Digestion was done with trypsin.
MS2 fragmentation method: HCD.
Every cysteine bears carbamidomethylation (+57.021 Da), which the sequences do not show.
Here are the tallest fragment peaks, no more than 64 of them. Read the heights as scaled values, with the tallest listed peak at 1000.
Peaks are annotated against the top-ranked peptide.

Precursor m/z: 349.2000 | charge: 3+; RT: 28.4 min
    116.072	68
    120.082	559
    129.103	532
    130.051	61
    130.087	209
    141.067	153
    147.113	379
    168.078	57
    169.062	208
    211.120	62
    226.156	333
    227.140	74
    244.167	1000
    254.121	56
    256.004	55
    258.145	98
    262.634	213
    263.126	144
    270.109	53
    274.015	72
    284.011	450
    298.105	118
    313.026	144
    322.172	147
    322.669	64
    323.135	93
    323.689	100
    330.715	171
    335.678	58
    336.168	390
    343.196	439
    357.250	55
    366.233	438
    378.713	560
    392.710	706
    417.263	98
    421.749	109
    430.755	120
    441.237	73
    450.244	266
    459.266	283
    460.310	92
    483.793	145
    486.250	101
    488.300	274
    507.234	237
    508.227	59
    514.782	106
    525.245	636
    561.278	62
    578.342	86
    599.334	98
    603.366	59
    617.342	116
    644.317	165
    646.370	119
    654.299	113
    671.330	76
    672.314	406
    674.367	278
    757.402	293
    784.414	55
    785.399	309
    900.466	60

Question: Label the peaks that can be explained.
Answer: 244.167 is y2; 392.710 is b7-H2O^2+; 525.245 is b5-NH3; 120.082 is imm. F; 129.103 is y1-H2O; 343.196 is precursor-H2O^3+; 366.233 is y6^2+; 672.314 is b6-NH3; 336.168 is b6-H2O^2+; 147.113 is y1; 226.156 is y2-H2O; 785.399 is b7-NH3; 459.266 is y8^2+; 488.300 is ARFL internal; 450.244 is b8^2+; 262.634 is b5-H2O^2+; 130.087 is y1-NH3; 169.062 is b2-NH3; 330.715 is y5^2+; 263.126 is b5-NH3^2+; 430.755 is y7^2+; 298.105 is b3-NH3; 421.749 is y7-H2O^2+; 417.263 is RFL internal; 671.330 is b6-H2O; 227.140 is y2-NH3; 441.237 is b8-H2O^2+; 168.078 is b2-H2O; 784.414 is b7-H2O; 357.250 is y3

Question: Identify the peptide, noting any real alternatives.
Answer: QGEARFLPK, 99%

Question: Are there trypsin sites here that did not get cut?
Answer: Cleavage was missed after R5, for a total of 1.

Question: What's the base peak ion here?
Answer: The peak at m/z 244.167 comes from y2, that is, the last 2 residues (PK), charge 1+.

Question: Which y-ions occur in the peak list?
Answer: y1, y2, y3, y5, y6, y7 and y8.